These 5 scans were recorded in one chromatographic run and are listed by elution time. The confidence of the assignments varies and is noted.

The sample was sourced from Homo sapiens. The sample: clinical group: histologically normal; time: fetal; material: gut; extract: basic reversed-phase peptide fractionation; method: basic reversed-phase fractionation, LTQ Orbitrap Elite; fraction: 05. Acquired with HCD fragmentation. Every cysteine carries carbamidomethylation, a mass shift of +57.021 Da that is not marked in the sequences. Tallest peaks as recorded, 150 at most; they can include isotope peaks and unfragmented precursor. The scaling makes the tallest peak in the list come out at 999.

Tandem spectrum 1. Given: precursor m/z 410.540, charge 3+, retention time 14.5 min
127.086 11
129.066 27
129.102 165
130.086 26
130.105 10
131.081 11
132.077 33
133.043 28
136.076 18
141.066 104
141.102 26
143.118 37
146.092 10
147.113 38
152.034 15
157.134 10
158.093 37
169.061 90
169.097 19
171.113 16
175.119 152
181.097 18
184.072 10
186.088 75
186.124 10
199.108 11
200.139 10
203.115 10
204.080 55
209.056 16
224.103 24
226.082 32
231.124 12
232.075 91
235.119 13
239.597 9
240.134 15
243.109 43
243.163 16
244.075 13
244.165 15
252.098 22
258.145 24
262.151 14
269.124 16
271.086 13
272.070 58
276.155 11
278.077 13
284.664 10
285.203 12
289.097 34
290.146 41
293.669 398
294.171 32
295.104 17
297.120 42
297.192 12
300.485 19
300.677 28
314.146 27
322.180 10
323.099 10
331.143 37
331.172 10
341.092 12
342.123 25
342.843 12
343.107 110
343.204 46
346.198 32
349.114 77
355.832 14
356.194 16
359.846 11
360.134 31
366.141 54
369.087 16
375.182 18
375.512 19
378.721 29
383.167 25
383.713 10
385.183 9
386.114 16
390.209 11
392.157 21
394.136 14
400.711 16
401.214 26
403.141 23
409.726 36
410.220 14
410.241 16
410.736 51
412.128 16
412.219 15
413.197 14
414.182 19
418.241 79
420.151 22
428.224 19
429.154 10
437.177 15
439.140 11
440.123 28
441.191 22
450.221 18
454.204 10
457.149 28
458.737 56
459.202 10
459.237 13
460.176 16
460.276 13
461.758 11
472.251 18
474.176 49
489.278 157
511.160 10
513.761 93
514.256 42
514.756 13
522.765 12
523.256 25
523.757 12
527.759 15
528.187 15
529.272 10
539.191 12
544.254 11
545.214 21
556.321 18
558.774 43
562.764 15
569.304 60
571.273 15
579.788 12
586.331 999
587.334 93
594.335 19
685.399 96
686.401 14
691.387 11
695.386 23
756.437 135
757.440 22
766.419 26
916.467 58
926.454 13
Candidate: ANQCAVPAKDR
Match confidence: 99%
Modified residues: only the fixed ones
Bonds covered: 10 of 10
Stretches of unproven order: none
Peak labels:
mz,ion
133.043,C(cam) immonium
141.102,internal PA-CO
143.118,internal AV-CO
158.093,a2
169.061,b2-NH3
169.097,internal PA
171.113,internal AV
175.119,y1
186.088,b2
200.139,internal AK
204.080,internal CA-CO
232.075,internal CA
243.109,internal NQ
284.664,y5-H2O++
289.097,internal QC
290.146,y2
293.669,y5++
294.171,y5++ isotope
297.120,b3-NH3
297.192,internal PAK
314.146,b3
331.143,internal CAV
343.204,y6++
360.134,internal QCA
378.721,y7++
401.214,y3-NH3
403.141,internal NQC
412.219,internal PAKD
418.241,y3
450.221,y8-NH3++
457.149,b4-NH3
458.737,y8++
459.202,internal QCAV
459.237,y8++ isotope
472.251,y4-NH3
474.176,b4
489.278,y4
513.761,y9-H2O++
514.256,y9-NH3++
514.756,y9-NH3++ isotope
522.765,y9++
528.187,b5-NH3
545.214,b5
569.304,y5-NH3
571.273,y10-NH3++
579.788,y10++
586.331,y5
587.334,y5 isotope
685.399,y6
686.401,y6 isotope
756.437,y7
757.440,y7 isotope
916.467,y8

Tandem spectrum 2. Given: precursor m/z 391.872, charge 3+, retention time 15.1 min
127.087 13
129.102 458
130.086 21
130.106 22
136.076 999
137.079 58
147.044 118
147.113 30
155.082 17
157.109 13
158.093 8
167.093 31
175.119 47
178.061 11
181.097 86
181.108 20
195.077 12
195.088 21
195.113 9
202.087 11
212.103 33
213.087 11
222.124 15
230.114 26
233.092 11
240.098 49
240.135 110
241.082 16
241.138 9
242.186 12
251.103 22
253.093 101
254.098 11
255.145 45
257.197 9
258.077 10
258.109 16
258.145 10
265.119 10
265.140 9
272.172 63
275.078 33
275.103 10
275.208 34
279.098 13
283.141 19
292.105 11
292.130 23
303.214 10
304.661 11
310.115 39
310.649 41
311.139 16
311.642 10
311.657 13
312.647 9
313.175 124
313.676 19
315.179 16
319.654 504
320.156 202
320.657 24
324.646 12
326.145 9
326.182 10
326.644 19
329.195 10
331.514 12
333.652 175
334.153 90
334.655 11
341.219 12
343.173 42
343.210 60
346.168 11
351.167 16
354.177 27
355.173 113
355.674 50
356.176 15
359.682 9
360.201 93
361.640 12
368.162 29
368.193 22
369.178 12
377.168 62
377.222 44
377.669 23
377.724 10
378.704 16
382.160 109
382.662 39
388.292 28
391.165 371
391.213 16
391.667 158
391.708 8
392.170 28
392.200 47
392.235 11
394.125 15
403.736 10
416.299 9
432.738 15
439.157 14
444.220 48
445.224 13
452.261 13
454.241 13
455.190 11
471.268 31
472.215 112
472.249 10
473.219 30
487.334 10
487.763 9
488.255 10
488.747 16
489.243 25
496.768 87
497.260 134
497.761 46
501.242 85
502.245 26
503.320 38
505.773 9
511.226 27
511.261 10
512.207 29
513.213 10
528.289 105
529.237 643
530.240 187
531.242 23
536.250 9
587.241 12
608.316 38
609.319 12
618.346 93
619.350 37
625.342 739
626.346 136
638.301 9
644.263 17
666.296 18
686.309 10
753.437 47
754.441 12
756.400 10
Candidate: YQQ(+0.98)KPGQAPR
Match confidence: 75%
Next best: YQ(+0.98)QKPGQAPR (confidence 25%)
The doubt is over which residue is modified.
Peak labels (first sequence):
mz,ion
136.076,Y immonium
137.079,Y immonium isotope
157.109,y1-H2O
158.093,y1-NH3
175.119,y1
255.145,y2-NH3
272.172,y2
275.103,b2-NH3
283.141,internal PGQ
292.130,b2
304.661,y6-NH3++
313.175,y6++
313.676,y6++ isotope
326.182,y3-NH3
343.173,b6-H2O++
343.210,y3
354.177,internal PGQA
377.222,y7++
377.724,y7++ isotope
454.241,y4-NH3
471.268,y4
497.260,y9-NH3++
497.761,y9-NH3++ isotope
505.773,y9++
511.261,y5-NH3
528.289,y5
608.316,y6-NH3
609.319,y6-NH3 isotope
625.342,y6
626.346,y6 isotope
686.309,b6-NH3
753.437,y7
754.441,y7 isotope

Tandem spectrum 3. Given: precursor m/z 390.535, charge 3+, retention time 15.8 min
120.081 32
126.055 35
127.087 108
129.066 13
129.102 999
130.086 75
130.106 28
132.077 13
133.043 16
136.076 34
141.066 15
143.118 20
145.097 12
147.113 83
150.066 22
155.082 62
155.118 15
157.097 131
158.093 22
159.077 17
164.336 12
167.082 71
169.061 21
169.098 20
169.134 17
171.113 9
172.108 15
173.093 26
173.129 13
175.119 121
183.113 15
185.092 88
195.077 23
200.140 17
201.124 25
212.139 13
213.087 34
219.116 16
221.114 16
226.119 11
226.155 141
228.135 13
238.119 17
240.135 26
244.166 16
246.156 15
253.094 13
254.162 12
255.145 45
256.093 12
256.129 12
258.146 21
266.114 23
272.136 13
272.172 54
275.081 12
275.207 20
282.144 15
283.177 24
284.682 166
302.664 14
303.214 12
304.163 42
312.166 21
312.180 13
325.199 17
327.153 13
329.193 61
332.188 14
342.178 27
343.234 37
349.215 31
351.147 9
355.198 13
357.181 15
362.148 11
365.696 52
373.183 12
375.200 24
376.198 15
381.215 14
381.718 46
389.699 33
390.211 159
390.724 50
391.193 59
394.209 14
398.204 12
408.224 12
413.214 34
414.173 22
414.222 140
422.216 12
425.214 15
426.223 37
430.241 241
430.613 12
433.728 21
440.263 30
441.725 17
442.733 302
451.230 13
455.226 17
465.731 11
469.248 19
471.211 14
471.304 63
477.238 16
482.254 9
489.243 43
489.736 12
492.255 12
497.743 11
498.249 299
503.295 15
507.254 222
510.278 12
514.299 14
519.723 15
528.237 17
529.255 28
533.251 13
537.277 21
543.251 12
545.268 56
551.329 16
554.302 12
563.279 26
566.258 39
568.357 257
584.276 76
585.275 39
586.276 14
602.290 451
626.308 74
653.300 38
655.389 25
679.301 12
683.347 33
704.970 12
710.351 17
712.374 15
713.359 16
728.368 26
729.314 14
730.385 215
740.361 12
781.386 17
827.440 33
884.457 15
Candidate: GVEGPKGDTGPR
Match confidence: 99%
Modified residues: none
Bonds covered: 10 of 11
Stretches of unproven order: G1-V2
Peak labels:
mz,ion
127.087,internal GP-CO
129.102,a2
130.106,a2 isotope
141.066,internal TG-H2O
155.082,internal GP
157.097,b2
158.093,y1-NH3
159.077,internal TG
175.119,y1
226.155,internal PK
238.119,internal TGP-H2O
254.162,y2-H2O
255.145,y2-NH3
256.129,internal TGP
258.146,a3
272.172,y2
283.177,internal GPK
304.163,b7-H2O++
312.166,y3-NH3
329.193,y3
357.181,y7-NH3++
365.696,y7++
398.204,internal PKGD
413.214,y4-NH3
414.222,y8++
430.241,y4
433.728,y9-H2O++
442.733,y9++
489.243,b11-H2O++
507.254,y10++
528.237,y5-NH3
545.268,y5
584.276,y6-H2O
585.275,y6-H2O isotope
586.276,y6-H2O 2nd isotope
602.290,y6
712.374,y7-H2O
713.359,y7-NH3
730.385,y7
740.361,b8
827.440,y8
884.457,y9

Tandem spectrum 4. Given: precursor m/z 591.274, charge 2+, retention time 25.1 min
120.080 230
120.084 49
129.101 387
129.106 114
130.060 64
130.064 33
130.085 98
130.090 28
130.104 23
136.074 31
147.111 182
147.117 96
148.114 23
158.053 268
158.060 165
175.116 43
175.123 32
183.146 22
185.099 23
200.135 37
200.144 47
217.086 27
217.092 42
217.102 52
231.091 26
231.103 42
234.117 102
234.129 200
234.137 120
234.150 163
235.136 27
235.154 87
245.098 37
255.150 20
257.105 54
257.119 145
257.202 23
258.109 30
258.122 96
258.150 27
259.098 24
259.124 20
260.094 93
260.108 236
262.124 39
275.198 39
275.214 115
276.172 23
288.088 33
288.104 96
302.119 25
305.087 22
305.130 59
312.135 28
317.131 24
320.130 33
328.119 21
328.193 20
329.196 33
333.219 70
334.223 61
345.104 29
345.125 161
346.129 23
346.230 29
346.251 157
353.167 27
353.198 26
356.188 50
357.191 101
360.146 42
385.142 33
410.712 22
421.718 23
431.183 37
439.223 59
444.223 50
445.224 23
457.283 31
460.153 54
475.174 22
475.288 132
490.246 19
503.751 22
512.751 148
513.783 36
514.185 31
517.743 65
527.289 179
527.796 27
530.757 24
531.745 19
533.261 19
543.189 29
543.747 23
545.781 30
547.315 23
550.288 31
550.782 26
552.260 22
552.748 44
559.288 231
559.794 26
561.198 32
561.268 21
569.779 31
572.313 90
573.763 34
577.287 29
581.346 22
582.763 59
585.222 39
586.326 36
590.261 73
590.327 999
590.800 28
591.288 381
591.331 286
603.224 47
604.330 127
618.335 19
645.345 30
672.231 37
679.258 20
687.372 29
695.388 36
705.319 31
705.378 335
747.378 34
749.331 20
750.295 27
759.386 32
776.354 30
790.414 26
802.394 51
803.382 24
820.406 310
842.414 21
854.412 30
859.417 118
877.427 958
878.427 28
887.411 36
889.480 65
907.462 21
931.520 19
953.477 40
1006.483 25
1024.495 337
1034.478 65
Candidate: (+43.01)-NFGDTEEAKK
Match confidence: 99%
Modified residues: carbamylation on the N-terminus
Bonds covered: 7 of 9
Stretches of unproven order: E7-K9
Peak labels:
mz,ion
120.080,F immonium
129.101,y1-H2O
130.060,a1
130.085,y1-NH3
147.111,y1
148.114,y1 isotope
158.053,b1
475.288,y4
512.751,y9++
561.198,b5-NH3
582.763,precursor-NH3++
586.326,y5-H2O
604.330,y5
687.372,y6-H2O
705.378,y6
802.394,y7-H2O
803.382,y7-NH3
820.406,y7
859.417,y8-H2O
877.427,y8
878.427,y8 isotope
1006.483,y9-H2O
1024.495,y9

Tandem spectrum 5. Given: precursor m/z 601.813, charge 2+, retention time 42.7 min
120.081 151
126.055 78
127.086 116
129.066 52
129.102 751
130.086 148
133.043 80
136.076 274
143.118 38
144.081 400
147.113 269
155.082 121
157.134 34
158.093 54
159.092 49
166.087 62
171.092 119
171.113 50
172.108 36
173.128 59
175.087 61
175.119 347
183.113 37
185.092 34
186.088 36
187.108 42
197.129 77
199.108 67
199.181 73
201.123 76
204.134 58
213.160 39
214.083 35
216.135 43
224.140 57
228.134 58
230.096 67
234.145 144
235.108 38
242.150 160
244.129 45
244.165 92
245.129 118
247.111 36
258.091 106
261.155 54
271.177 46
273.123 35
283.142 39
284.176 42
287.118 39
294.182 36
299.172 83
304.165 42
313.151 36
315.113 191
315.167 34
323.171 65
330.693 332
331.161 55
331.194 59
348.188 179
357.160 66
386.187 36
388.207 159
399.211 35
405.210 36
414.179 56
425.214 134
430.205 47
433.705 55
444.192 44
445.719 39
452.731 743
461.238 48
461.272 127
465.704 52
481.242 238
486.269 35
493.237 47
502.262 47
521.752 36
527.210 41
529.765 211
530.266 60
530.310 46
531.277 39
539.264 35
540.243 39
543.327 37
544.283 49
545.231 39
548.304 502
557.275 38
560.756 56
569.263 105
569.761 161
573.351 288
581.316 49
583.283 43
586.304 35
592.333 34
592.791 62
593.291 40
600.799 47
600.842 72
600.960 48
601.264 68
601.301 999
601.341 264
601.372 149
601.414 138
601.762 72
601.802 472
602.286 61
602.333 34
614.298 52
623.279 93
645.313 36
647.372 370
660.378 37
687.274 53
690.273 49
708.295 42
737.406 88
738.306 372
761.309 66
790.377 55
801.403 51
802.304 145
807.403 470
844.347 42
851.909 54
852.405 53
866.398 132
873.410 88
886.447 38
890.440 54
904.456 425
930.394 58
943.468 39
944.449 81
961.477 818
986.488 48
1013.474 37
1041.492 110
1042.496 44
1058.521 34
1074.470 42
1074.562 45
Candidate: GAIGPCVSLNSK
Match confidence: 99%
Modified residues: only the fixed ones
Bonds covered: 10 of 11
Stretches of unproven order: G1-A2
Peak labels:
mz,ion
129.066,b2
129.102,y1-H2O
130.086,y1-NH3
133.043,C(cam) immonium
147.113,y1
216.135,y2-H2O
224.140,b3-H2O
234.145,y2
242.150,b3
271.177,a4
299.172,b4
315.113,internal GPC
315.167,internal SLN
331.161,y3-NH3
348.188,y3
357.160,internal PCV
414.179,internal GPCV
444.192,internal PCVS
452.731,y8++
461.272,y4
481.242,y9++
531.277,y5-NH3
548.304,y5
557.275,internal PCVSL
647.372,y6
790.377,y7-NH3
807.403,y7
886.447,y8-H2O
904.456,y8
943.468,y9-H2O
944.449,y9-NH3
961.477,y9
1074.562,y10